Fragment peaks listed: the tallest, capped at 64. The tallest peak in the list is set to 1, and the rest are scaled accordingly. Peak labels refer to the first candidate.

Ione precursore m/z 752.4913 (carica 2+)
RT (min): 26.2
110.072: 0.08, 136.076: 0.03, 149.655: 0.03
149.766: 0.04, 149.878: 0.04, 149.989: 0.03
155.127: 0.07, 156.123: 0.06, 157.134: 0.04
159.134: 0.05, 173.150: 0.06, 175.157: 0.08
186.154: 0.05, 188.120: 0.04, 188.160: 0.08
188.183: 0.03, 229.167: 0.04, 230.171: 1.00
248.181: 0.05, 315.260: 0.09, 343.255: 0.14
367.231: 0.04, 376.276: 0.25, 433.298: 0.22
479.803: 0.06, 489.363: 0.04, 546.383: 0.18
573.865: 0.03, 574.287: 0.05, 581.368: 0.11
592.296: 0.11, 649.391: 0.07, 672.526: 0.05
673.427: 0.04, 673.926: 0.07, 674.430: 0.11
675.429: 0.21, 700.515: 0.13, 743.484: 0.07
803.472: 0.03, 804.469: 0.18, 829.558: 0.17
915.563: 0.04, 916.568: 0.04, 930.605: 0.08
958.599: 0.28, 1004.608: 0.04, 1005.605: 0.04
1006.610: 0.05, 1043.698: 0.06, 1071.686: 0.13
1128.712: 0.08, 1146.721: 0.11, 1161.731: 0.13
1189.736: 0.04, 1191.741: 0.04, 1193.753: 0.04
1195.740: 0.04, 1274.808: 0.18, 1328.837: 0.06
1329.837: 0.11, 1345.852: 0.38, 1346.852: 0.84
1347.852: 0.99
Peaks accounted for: 376.276 -> y(1) +K(tmt), 433.298 -> y(2) +G, 546.383 -> y(3) +I, 675.429 -> y(4) +E, 804.469 -> y(5) +E, 1161.731 -> y(6) +K(tmt), 581.368 -> y(6)(2+), 343.255 -> b(1) +(tmt)-L, 700.515 -> b(2) +K(tmt), 829.558 -> b(3) +E, 958.599 -> b(4) +E, 479.803 -> b(4)(2+), 1071.686 -> b(5) +I, 1128.712 -> b(6) +G, 315.260 -> a(1), 672.526 -> a(2), 930.605 -> a(4), 743.484 -> precursor-H2O(2+), 230.171 -> cleaved tag
Putative peptide: (tmt)-LK(tmt)EEIGK(tmt) [weak]; or (tmt)-LK(tmt)EELGK(tmt) [weak]

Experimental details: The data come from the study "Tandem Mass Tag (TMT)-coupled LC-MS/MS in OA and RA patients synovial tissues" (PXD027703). Origin (species): Homo sapiens. Quantitative proteomics comparing synovial tissue from rheumatoid arthritis and osteoarthritis patients undergoing joint replacement. Patient samples were pooled into three groups per disease, TMT-labelled, combined into one multiplex and fractionated by high pH reversed phase; each run is one fraction of the mixed sample. Sample conditions: run type: fraction series; material: synovial tissue; mixed groups: rheumatoid arthritis pools and osteoarthritis pools; extract: high pH reversed-phase peptide fraction. Digestion enzyme: trypsin. The peptide ions were fragmented by HCD; the mass spectrometer was Q Exactive.